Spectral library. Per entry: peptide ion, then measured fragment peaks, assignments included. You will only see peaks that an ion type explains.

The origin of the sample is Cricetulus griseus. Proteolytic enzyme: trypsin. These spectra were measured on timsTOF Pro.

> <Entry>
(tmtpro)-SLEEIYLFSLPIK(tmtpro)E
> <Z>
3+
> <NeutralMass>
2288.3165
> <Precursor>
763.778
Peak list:
peak_mz=876.498 RelativeIntensity=100 label=b5
peak_mz=790.496 RelativeIntensity=97 label=y4
peak_mz=136.077 RelativeIntensity=90 label=imm(Y)
peak_mz=120.081 RelativeIntensity=36 label=imm(F)
peak_mz=1039.564 RelativeIntensity=31 label=b6
peak_mz=580.365 RelativeIntensity=21 label=y2
peak_mz=634.372 RelativeIntensity=13 label=b3
peak_mz=903.582 RelativeIntensity=11 label=y5
peak_mz=693.441 RelativeIntensity=11 label=y3
peak_mz=848.507 RelativeIntensity=7 label=a5
peak_mz=990.612 RelativeIntensity=7 label=y6
peak_mz=1152.658 RelativeIntensity=7 label=b7
peak_mz=643.443 RelativeIntensity=7 label=int PIK(tmtpro)
peak_mz=1137.684 RelativeIntensity=4 label=y7
peak_mz=754.956 RelativeIntensity=4 label=y10-H2O 2+
//
How sure: almost certain

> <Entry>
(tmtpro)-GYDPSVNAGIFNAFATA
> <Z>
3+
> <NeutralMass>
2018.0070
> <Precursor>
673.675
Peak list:
peak_mz=640.323 RelativeIntensity=100 label=b3
peak_mz=120.081 RelativeIntensity=99 label=imm(F)
peak_mz=824.405 RelativeIntensity=39 label=b5
peak_mz=806.396 RelativeIntensity=38 label=b5-H2O
peak_mz=136.077 RelativeIntensity=32 label=imm(Y)
peak_mz=923.480 RelativeIntensity=17 label=b6
peak_mz=525.295 RelativeIntensity=13 label=b2
peak_mz=1165.571 RelativeIntensity=9 label=b9
peak_mz=1037.519 RelativeIntensity=8 label=b7
peak_mz=1108.551 RelativeIntensity=8 label=b8
peak_mz=796.411 RelativeIntensity=7 label=a5
peak_mz=905.466 RelativeIntensity=6 label=b6-H2O
peak_mz=333.153 RelativeIntensity=5 label=int FNA
peak_mz=737.378 RelativeIntensity=4 label=b4
//
How sure: almost certain

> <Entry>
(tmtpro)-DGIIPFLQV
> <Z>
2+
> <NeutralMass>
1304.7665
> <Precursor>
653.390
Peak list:
peak_mz=703.428 RelativeIntensity=100 label=b4
peak_mz=590.345 RelativeIntensity=88 label=b3
peak_mz=562.350 RelativeIntensity=22 label=a3
peak_mz=120.081 RelativeIntensity=20 label=imm(F)
peak_mz=947.552 RelativeIntensity=17 label=b6
peak_mz=477.263 RelativeIntensity=17 label=b2
peak_mz=229.118 RelativeIntensity=12 label=y2-NH3
peak_mz=675.431 RelativeIntensity=9 label=a4
peak_mz=486.274 RelativeIntensity=6 label=int PFLQ
peak_mz=919.554 RelativeIntensity=5 label=a6
peak_mz=603.349 RelativeIntensity=4 label=y5
peak_mz=420.247 RelativeIntensity=2 label=b1
peak_mz=800.484 RelativeIntensity=2 label=b5
//
How sure: almost certain